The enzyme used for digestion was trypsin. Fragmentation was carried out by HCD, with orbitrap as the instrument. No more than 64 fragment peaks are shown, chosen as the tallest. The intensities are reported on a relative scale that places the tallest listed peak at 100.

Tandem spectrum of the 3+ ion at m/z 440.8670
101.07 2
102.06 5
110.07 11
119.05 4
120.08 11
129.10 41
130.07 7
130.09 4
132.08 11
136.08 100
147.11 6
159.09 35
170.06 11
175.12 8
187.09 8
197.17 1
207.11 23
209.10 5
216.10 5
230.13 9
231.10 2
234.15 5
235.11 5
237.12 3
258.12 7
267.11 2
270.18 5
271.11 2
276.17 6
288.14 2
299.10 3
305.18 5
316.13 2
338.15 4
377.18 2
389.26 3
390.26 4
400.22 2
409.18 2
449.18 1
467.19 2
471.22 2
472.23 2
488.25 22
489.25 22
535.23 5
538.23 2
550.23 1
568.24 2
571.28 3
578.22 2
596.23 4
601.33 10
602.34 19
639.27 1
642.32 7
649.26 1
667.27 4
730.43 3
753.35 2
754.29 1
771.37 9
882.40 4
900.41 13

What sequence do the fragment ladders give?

Precursor m/z 440.8670 at 3+ works out to 1319.579 Da neutral mass.

y series (read from the C-terminus; start 19.018, water plus a proton):
y1 147.11: +128.09 = K
y2 234.15: +87.04 = S
y3 305.18: +71.03 = A
y5 571.28: +266.10 = perhaps E + H (order unknown)
y6 642.32: +71.04 = A
y7 771.37: +129.05 = E
y8 900.41: +129.04 = E
Final y -> MH+: 420.18 = residues not identified by this step

The b ions, taken from the N-terminus, build up from a proton (1.007):
b2 235.11: +234.10 = perhaps A + Y, or F + S, or H + P (order unknown)
b4 550.23: +315.12 = perhaps E + W (order unknown)

The complement of y 900.41 lies 186.07 from b 235.11: W

Together the steps give [234.10 Da]WEEA[266.10 Da]ASK, with each open stretch written as its mass.

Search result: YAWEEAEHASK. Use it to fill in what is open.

The gap of 234.10 is YA, calculated 234.100.
The gap of 266.10 is EH, calculated 266.102.
Its calculated mass is 1319.578 Da, and the precursor gives 1319.579.

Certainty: 99%
Identified fragments: 102.06: Imm-E, 110.07: Imm-H, 129.10: y1-H2O, 130.09: y1-NH3, 136.08: Imm-Y, 147.11: y1, 159.09: Imm-W, 207.11: a2, 209.10: int. HA, 230.13: int. AW-CO, 234.15: y2, 235.11: b2, 258.12: int. AW, 267.11: int. EH, 288.14: int. WE-CO, 305.18: y3, 316.13: int. WE, 338.15: int. AEH, 377.18: y7-H2O++, 409.18: int. AEHA, 467.19: int. EAEH, 535.23: y9-NH3++, 550.23: b4, 571.28: y5, 642.32: y6, 753.35: y7-H2O, 771.37: y7, 882.40: y8-H2O, 900.41: y8